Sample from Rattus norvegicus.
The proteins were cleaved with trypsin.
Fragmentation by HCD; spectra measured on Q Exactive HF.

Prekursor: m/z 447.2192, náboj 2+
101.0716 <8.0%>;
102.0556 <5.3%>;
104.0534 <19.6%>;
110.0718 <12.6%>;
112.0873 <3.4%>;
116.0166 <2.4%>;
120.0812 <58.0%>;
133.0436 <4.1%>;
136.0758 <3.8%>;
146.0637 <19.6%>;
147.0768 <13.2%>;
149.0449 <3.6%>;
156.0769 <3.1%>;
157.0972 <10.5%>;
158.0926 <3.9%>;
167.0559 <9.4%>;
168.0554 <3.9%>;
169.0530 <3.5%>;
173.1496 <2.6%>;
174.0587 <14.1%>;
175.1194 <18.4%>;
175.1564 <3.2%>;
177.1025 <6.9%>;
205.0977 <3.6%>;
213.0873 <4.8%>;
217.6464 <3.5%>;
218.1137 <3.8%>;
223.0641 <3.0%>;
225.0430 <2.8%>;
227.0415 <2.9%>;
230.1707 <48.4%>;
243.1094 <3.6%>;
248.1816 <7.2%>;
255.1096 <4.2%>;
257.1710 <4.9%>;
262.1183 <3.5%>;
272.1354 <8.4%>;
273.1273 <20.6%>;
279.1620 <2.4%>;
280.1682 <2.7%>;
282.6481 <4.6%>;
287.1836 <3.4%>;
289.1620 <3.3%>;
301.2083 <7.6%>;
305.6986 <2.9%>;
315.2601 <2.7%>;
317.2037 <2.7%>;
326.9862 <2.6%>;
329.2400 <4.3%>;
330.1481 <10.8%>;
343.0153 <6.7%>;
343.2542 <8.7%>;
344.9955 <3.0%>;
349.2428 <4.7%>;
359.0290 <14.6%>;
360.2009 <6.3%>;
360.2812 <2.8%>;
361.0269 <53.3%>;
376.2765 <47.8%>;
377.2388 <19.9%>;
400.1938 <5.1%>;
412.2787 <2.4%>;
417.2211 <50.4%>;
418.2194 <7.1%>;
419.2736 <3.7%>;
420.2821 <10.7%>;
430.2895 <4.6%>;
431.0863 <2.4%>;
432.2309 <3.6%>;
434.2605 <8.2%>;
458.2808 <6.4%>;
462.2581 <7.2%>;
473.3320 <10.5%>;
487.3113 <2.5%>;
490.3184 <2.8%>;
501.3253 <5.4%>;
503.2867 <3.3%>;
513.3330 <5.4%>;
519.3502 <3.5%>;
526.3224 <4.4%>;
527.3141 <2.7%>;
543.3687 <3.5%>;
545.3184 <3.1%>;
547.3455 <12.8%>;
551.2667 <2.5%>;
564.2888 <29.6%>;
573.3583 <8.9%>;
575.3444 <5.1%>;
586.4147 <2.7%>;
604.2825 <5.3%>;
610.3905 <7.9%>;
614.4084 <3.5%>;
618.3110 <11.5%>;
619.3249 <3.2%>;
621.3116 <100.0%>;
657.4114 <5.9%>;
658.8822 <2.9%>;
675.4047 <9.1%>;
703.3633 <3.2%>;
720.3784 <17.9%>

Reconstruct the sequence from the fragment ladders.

In neutral form, the 2+ precursor at m/z 447.2192 has a mass of 892.424 Da.

Starting from water plus a proton (19.018), the y series reads from the C-terminus:
y1 175.1194: +156.1016 = R
y2 289.1620: +114.0426 = N
y3 360.2009: +71.0389 = A
y4 417.2211: +57.0202 = G
y5 564.2888: +147.0677 = F
y6 621.3116: +57.0228 = G
y7 720.3784: +99.0668 = V
Delta mass, final y ion to intact peptide (MH+): 173.05 = M with the terminal +42.01

For the b series, read from the N-terminus and start from a proton (1.007):
b1 174.0587: +173.0514 = M with the terminal +42.01
b2 273.1273: +99.0686 = V
b3 330.1481: +57.0208 = G

Match: [Acetyl]-MVGFGANR, calculated mass 892.423 Da.

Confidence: 99%
Identified fragments: {"104.0534": "M immonium", "112.0873": "R-NH3 immonium", "120.0812": "F immonium", "146.0637": "a1", "157.0972": "VG internal", "158.0926": "y1-NH3", "174.0587": "b1", "175.1194": "y1", "177.1025": "GF-CO internal", "205.0977": "GF internal", "243.1094": "GAN internal", "262.1183": "GFG internal", "272.1354": "y2-NH3", "273.1273": "b2", "282.6481": "y5++", "289.1620": "y2", "330.1481": "b3", "360.2009": "y3", "400.1938": "y4-NH3", "417.2211": "y4", "564.2888": "y5", "604.2825": "y6-NH3", "621.3116": "y6", "720.3784": "y7"}